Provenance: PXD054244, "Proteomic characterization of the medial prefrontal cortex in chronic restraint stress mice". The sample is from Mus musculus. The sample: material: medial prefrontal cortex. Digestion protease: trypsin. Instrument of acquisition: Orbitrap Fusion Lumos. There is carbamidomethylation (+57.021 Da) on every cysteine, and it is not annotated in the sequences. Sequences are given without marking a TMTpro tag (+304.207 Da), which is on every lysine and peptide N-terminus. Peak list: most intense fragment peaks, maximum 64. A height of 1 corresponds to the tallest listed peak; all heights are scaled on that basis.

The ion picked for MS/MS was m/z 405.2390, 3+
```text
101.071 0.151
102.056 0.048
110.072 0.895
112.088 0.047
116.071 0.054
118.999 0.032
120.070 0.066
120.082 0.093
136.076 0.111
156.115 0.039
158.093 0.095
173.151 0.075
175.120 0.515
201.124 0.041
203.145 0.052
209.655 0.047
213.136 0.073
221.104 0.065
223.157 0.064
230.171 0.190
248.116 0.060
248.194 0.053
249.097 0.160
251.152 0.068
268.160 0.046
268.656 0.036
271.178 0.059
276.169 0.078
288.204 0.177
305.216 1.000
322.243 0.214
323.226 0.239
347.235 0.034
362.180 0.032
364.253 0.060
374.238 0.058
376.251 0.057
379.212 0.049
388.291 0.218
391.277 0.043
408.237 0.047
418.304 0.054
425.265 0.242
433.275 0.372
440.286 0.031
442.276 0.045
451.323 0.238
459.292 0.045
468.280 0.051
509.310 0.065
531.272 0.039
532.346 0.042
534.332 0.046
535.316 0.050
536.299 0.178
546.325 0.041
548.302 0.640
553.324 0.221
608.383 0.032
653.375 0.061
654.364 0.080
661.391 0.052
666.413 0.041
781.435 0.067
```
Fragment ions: 101.07 = Q immonium; 110.07 = H immonium; 112.09 = R-NH3 immonium; 158.09 = y1-NH3; 175.12 = y1; 213.14 = y3²⁺; 223.16 = internal-HL-CO; 251.15 = internal-HL; 268.66 = y4-NH3²⁺; 271.18 = y2-NH3; 288.20 = y2; 305.22 = whole tag; 379.21 = internal-IQH; 408.24 = y3-NH3; 425.27 = y3; 433.28 = b1; 531.27 = b2-NH3; 535.32 = y4-H2O; 536.30 = y4-NH3; 548.30 = b2; 553.32 = y4; 661.39 = b3; 666.41 = y5; 781.44 = y6
Best hit: QDIQHLR
Match probability: 99%
Elemental formula: C46[13C]7H89N15[15N]2O15
Monoisotopic mass: 1212.6900 Da
Precursor mass error: +4.3 ppm
Cleavages seen: 6 of 6
Protein: Sarcolemmal membrane-associated protein (Slmap, Q3URD3)
Location: 514-520
Species: Mus musculus